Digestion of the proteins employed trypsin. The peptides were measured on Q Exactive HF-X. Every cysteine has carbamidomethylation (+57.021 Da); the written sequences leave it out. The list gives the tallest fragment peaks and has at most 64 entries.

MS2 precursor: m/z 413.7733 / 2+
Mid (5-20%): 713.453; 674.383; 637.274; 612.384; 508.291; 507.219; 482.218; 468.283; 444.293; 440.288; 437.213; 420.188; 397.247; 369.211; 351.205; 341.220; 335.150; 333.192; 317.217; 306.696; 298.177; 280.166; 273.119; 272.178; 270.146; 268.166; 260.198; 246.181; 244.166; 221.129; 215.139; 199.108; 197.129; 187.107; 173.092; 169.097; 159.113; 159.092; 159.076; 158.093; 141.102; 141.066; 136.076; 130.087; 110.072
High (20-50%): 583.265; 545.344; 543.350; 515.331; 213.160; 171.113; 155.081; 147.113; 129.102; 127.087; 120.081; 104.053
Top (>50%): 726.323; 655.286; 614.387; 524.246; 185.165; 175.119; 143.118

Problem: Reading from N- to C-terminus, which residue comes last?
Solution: K, lysine.

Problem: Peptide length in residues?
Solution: Peptide length = 8 residues.

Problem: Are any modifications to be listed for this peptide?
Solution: None.

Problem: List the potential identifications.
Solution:
#1 LVAPTVVK - 0.98

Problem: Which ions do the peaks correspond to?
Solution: [(129.102, "y1-H2O"), (130.087, "y1-NH3"), (147.113, "y1"), (185.165, "a2"), (213.160, "b2"), (215.139, "y4-NH3++"), (246.181, "y2"), (272.178, "y5++"), (543.350, "y5"), (614.387, "y6"), (713.453, "y7")]

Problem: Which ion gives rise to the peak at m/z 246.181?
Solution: The peak at m/z 246.181 is y2: the last 2 residues (VK), charge 1+.

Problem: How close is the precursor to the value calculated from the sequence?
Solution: That is an error of -0.4 ppm, since the calculated m/z is 413.7735.

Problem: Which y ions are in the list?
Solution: y1, y2, y5, y6 and y7.

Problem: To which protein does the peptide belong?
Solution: Saposin B-type domain-containing protein (DPMN_024834, A0A9D4LS46, Dreissena polymorpha), residues 69 to 76.